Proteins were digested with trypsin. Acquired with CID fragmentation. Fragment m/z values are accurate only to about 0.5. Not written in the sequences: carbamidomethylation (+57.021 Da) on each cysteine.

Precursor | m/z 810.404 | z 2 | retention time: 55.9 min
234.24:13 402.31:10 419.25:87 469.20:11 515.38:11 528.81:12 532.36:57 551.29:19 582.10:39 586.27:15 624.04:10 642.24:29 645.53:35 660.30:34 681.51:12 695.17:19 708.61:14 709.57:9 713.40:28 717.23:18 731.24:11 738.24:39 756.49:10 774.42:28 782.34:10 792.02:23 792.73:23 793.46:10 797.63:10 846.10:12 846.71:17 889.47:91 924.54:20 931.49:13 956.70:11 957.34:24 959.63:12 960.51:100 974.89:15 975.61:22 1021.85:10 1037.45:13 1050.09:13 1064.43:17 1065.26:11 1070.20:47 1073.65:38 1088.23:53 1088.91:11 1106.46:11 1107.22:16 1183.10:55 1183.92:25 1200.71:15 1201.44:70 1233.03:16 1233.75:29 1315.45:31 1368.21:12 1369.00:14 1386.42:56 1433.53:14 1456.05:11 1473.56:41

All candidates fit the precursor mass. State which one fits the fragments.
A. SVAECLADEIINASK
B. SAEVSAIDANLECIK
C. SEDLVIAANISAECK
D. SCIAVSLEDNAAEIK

A

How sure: very strong, 99%
Annotation: y9+ (960.51); y8+ (889.47); y4+ (419.25); b11+ (1201.44); y5+ (532.36); b13+ (1386.42); b14+ (1473.56); y10+ (1073.65); y6+ (645.53); b6+ (660.30); b12+ (1315.45); y11+ (1233.75); b6-H2O+ (642.24); b7-H2O+ (713.40); y7+ (774.42); b9-H2O+ (957.34); b9+ (975.61); y13+ (1433.53); y2+ (234.24); y5-NH3+ (515.38); b7+ (731.24); y7-H2O+ (756.49)